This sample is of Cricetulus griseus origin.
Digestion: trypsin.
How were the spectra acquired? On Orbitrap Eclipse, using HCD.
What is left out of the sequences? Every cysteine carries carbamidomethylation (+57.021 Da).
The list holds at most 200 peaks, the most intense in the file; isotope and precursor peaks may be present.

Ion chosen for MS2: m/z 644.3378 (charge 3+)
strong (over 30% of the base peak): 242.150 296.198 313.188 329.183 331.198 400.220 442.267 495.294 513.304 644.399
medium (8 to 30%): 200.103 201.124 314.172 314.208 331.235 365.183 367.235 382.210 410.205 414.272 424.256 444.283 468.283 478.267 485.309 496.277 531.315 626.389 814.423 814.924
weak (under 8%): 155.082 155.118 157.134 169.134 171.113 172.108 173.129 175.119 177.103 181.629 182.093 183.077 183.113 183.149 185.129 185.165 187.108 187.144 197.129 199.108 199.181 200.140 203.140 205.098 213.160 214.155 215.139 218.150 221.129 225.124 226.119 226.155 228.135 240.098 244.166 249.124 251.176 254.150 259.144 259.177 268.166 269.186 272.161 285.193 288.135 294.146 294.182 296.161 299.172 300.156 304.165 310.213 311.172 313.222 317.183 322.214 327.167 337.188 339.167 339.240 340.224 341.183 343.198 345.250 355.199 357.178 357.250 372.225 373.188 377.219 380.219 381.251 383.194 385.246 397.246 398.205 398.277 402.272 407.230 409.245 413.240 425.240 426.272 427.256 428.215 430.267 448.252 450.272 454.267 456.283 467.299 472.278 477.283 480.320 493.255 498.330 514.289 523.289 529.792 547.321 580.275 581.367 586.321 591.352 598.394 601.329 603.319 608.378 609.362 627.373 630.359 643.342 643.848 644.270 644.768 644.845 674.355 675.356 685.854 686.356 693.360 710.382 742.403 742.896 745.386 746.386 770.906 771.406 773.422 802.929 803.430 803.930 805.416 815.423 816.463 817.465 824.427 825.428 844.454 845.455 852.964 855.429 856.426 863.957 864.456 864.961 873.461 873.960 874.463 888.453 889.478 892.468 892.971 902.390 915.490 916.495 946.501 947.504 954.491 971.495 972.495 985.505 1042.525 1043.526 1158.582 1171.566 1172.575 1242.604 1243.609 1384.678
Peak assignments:
177.103	a2+
205.098	b2+
226.155	y2-H2O+
244.166	y2+
304.165	b3+
339.240	y3-H2O+
340.224	y3-NH3+
357.250	y3+
373.188	b4-H2O+
454.267	y4-H2O+
472.278	y4+
493.255	y9++
603.319	y5+
674.355	y6+
675.356	y6+ iso1
685.854	y13++
686.356	y13++ iso1
742.403	y14++
770.906	y15++
771.406	y15++ iso1
773.422	y7+
805.416	y16-H2O++
814.423	y16++
814.924	y16++ iso1
815.423	y16++ iso2
863.957	y17++
864.456	y17++ iso1
864.961	y17++ iso2
888.453	y8+
889.478	b9+
892.468	y18++
892.971	y18++ iso1
946.501	b10+
947.504	b10+ iso1
985.505	y9+
1042.525	y10+
1043.526	y10+ iso1
1158.582	b12+
1171.566	y11+
1172.575	y11+ iso1
1242.604	y12+
1243.609	y12+ iso1
Putative IDs:
- FGVSGLKAEGPDVAMDLPK (90%)
Modified residues: none
Chemical formula: C86H139N21O27S
Monoisotopic mass: 1929.9870 Da
Error: +2.4 ppm
Explained intensity: 8%
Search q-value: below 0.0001
Residues the ladder does not order: P18-K19